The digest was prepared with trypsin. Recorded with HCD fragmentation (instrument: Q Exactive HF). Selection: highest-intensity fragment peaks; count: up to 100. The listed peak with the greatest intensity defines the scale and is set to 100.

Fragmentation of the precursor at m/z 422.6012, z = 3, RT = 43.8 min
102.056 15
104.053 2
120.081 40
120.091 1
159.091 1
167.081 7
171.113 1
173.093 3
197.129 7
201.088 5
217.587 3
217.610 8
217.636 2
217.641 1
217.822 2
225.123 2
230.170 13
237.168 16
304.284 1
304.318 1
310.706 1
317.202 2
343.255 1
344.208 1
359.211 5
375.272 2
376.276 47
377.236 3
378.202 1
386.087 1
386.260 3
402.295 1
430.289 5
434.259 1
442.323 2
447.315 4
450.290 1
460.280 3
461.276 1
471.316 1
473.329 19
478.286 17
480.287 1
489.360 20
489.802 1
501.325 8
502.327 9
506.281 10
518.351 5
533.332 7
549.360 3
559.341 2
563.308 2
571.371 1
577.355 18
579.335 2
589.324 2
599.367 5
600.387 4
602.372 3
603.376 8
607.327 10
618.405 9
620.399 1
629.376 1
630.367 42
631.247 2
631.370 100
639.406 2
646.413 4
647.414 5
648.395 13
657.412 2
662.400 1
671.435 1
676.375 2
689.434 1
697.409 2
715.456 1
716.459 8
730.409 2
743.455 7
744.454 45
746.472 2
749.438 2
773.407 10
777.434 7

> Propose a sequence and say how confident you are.
[+229.1629]-FTVAELK[+229.1629] [confident]

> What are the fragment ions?
m/z 376.276: y1
m/z 489.360: y2
m/z 618.405: y3
m/z 689.434: y4
m/z 377.236: b1
m/z 478.286: b2
m/z 577.355: b3
m/z 648.395: b4
m/z 777.434: b5
m/z 600.387: y3-18
m/z 671.435: y4-18
m/z 460.280: b2-18
m/z 559.341: b3-18
m/z 450.290: a2
m/z 549.360: a3
m/z 620.399: a4
m/z 749.438: a5
m/z 102.056: immonium E
m/z 120.081: immonium F
m/z 230.170: cleaved tag

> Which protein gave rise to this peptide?
Splicing factor 3b, subunit 2 (Predicted), isoform CRA_a (Sf3b2, A6HZ38), residues 443 to 449.

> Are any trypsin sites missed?
No, none.